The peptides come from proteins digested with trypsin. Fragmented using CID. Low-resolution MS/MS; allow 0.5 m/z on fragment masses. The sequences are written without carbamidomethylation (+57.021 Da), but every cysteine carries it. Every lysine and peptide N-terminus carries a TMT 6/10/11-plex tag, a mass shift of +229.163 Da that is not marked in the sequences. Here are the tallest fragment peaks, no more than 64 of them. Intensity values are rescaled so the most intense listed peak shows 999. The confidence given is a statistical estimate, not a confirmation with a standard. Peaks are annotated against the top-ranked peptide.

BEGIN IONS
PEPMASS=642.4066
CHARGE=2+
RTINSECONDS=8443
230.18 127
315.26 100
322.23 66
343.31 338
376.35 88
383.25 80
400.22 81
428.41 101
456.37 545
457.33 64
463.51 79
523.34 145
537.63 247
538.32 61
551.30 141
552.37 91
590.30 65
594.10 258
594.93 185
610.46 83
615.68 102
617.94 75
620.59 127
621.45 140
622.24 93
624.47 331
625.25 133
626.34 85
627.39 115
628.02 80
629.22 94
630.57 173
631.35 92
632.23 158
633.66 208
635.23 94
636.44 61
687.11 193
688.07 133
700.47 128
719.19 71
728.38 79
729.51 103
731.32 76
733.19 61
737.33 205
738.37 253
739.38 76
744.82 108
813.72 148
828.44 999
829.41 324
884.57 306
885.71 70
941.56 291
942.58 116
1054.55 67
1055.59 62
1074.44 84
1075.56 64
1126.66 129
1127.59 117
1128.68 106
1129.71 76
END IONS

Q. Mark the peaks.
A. 400.22 y4; 731.32 y7 +FLA; 828.44 y8 +P; 941.56 y9 +L; 343.31 b1 +L; 456.37 b2 +L; 700.47 b4 +PF; 884.57 b6 +LA; 383.25 y4-17; 315.26 a1; 428.41 a2; 633.66 parent-18^2+; 457.33 b2 M+1; 829.41 y8 M+1; 885.71 b6 M+1; 942.58 y9 M+1

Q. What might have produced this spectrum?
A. {"LLPFLAPGAR": "99%"}

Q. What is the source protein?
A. Protein HGH1 homolog (HGH1, Q9BTY7), residues 25 to 34.

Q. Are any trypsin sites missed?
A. Count: 0.

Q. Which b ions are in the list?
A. b1, b2, b4 and b6.